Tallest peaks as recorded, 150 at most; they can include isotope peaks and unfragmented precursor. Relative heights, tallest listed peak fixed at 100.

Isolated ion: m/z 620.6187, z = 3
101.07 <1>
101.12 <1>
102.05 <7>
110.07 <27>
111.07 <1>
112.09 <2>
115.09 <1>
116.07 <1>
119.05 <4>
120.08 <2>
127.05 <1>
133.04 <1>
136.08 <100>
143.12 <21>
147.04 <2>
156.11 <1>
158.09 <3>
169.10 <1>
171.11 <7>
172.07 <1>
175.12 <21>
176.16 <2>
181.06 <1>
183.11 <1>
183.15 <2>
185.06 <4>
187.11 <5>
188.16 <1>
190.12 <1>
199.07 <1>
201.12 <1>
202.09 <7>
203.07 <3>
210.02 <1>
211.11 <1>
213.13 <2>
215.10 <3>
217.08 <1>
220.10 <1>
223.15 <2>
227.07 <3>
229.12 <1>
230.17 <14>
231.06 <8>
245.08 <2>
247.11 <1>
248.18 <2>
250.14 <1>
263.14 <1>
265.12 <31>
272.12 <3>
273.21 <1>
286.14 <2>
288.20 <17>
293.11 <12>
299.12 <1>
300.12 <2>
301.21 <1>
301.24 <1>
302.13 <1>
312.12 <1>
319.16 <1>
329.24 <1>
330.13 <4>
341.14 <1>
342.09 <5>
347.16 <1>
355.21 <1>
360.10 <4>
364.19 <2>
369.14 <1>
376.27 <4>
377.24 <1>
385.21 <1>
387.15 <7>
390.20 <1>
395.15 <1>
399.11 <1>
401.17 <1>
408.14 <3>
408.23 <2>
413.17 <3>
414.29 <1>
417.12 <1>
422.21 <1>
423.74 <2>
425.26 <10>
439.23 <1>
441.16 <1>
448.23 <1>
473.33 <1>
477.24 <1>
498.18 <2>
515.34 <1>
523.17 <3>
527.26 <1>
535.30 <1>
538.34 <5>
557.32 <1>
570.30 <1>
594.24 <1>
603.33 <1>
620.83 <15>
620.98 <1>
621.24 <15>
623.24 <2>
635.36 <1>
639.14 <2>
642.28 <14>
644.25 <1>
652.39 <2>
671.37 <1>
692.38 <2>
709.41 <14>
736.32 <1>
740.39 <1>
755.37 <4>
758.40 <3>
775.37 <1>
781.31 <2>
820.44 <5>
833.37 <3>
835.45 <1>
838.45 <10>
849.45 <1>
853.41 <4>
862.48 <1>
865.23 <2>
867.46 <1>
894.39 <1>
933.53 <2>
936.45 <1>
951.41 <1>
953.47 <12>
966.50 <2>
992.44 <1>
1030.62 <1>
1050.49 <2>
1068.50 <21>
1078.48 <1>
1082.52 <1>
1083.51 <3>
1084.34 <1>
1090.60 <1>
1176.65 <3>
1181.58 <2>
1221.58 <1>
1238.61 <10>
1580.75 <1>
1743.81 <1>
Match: YEDDVGIDDEGNLHIR
Conf.: 99%
Elemental formula: C78H118N22O31
Monoisotopic mass: 1858.8333 Da
Mass error: +0.5 ppm
Backbone bonds with an ion: 14 of 15
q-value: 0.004
From protein: protein-tyrosine-phosphatase (NEMVEDRAFT_v1g205787, A7S2I3)
Position in protein: 103-118
Protein's organism: Nematostella vectensis
Precursor neutral mass: 1858.834 Da
Fragment annotation: 175.12: y1+, 288.20: y2+, 425.26: y3+, 213.13: y3++, 538.34: y4+, 652.39: y5+, 709.41: y6+, 355.21: y6++, 838.45: y7+, 953.47: y8+, 477.24: y8++, 1068.50: y9+, 1181.58: y10+, 1238.61: y11+, 293.11: b2+, 408.14: b3+, 523.17: b4+, 158.09: y1-NH3+, 408.23: y3-NH3+, 635.36: y5-NH3+, 692.38: y6-NH3+, 820.44: y7-H2O+, 936.45: y8-NH3+, 1050.49: y9-H2O+, 1221.58: y11-NH3+, 265.12: a2+, 143.12: int. GI-CO, 171.11: int. GI, 172.07: int. GN, 187.11: int. DV-CO, 201.12: int. ID-CO, 203.07: int. DD-CO, 215.10: int. DV, 217.08: int. ED-CO, 227.07: int. ED-H2O, 229.12: int. ID, 231.06: int. DD, 245.08: int. ED, 272.12: int. DVG, 286.14: int. GID, 330.13: int. DDV, 342.09: int. EDD-H2O, 360.10: int. EDD, 385.21: int. DVGI, 387.15: int. DDVG, 401.17: int. GIDD, 417.12: int. DDEG, 422.21: int. GNLH, 102.05: imm. E, 110.07: imm. H, 112.09: imm. R-NH3, 136.08: imm. Y, 111.07: imm. H isotope

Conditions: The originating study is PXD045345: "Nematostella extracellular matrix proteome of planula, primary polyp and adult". Organism: Nematostella vectensis. Sample details: material: decellularized mesoglea (extracellular matrix). The digest was prepared with trypsin. Which instrument? Q Exactive.